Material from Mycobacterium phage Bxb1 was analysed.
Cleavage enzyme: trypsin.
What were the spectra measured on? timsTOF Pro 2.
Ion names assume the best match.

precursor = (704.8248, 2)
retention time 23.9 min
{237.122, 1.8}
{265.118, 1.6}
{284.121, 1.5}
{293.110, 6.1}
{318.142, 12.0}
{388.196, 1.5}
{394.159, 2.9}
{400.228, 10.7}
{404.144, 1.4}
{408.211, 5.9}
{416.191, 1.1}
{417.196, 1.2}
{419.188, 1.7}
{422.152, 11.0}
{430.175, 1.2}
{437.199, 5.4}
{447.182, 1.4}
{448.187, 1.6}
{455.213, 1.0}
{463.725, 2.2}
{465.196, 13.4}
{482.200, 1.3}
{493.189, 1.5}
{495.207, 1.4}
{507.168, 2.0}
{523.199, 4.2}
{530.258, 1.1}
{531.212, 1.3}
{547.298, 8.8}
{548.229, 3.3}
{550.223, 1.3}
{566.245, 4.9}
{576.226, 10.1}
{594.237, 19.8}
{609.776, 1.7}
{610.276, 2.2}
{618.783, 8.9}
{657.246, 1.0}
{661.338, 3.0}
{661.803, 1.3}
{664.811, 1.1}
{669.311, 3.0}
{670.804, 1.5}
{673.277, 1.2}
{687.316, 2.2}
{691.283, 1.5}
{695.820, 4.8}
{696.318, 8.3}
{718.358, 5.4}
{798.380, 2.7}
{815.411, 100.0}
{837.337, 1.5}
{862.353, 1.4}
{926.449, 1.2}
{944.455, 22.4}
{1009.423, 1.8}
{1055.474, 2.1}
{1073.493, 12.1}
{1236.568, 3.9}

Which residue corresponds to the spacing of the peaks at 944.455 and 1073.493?
The gap amounts to 129.038; the matching residue is glutamate (E) at residue mass 129.043.

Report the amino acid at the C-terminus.
The residue is arginine (R).

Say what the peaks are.
y4 = 400.23; y5 +F = 547.30; y6 +N = 661.34; y7 +G = 718.36; y8 +P = 815.41; y8^2+ = 408.21; y9 +E = 944.46; y10 +E = 1073.49; y11 +Y = 1236.57; y11^2+ = 618.78; y12^2+ +T = 669.31; b4 = 465.20; b5 +E = 594.24; b6 +P = 691.28; b8 +GN = 862.35; b9 +F = 1009.42; y8-17 = 798.38; y9-18 = 926.45; y9-18^2+ = 463.73; y10-18 = 1055.47; y11-18^2+ = 609.78; y11-17^2+ = 610.28; b3-18 = 318.14; b4-18 = 447.18; b5-18 = 576.23; b6-18 = 673.28; a4 = 437.20; a5 = 566.25; prec-18^2+ = 695.82; prec-17^2+ = 696.32; TY-28 internal = 237.12; TY internal = 265.12; EPG internal = 284.12; YE internal = 293.11; TYE internal = 394.16; YEE-18 internal = 404.14; PGNF internal = 416.19; YEE internal = 422.15; TYEE internal = 523.20

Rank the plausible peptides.
- ATYEEPGNFPGAR, 99%

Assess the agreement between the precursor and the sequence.
The calculated m/z is 704.8282, so the error is -4.9 ppm.

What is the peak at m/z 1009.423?
The signal at m/z 1009.423 corresponds to b9, namely the first 9 residues (ATYEEPGNF), charge 1+.

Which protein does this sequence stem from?
Minor tail protein (23, Q9B098), residues 47 to 59.